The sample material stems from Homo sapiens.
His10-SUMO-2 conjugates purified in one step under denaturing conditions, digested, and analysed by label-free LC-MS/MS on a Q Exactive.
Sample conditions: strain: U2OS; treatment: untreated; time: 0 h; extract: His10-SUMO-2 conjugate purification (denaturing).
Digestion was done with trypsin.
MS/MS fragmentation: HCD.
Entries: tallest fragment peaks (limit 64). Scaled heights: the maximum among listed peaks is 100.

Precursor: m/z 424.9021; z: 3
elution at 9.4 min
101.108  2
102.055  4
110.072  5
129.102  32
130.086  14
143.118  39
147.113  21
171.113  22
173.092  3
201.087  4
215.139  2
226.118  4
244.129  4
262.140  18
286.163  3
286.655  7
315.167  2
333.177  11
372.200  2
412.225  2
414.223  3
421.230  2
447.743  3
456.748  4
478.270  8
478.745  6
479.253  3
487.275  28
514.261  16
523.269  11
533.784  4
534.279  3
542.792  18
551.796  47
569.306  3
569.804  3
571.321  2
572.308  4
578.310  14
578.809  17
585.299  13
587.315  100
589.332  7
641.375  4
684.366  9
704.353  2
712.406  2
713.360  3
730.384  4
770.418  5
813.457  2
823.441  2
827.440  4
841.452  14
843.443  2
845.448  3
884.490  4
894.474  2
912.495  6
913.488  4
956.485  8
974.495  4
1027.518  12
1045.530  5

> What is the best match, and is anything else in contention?
#1 VAEIRDQKADK, probability 0.99

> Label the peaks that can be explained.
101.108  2 immonium K
102.055  4 immonium E
110.072  5 n/a
129.102  32 y1-18
130.086  14 y1-17
143.118  39 a2
147.113  21 y1
171.113  22 b2
173.092  3 AE-28 internal
201.087  4 AE internal
215.139  2 n/a
226.118  4 n/a
244.129  4 y2-18
262.140  18 y2
286.163  3 y5-18(2+)
286.655  7 y5-17(2+)
315.167  2 y3-18
333.177  11 y3
372.200  2 n/a
412.225  2 n/a
414.223  3 n/a
421.230  2 n/a
447.743  3 n/a
456.748  4 n/a
478.270  8 y8-18(2+)
478.745  6 n/a
479.253  3 n/a
487.275  28 y8(2+)
514.261  16 EIRD internal
523.269  11 n/a
533.784  4 n/a
534.279  3 n/a
542.792  18 y9-18(2+)
551.796  47 y9(2+)
569.306  3 n/a
569.804  3 n/a
571.321  2 y5-18
572.308  4 y5-17
578.310  14 y10-18(2+)
578.809  17 y10-18(2+) 13C
585.299  13 n/a
587.315  100 y10(2+)
589.332  7 y5
641.375  4 n/a
684.366  9 b6
704.353  2 y6
712.406  2 n/a
713.360  3 n/a
730.384  4 n/a
770.418  5 n/a
813.457  2 n/a
823.441  2 n/a
827.440  4 n/a
841.452  14 n/a
843.443  2 n/a
845.448  3 n/a
884.490  4 n/a
894.474  2 n/a
912.495  6 n/a
913.488  4 n/a
956.485  8 n/a
974.495  4 n/a
1027.518  12 n/a
1045.530  5 n/a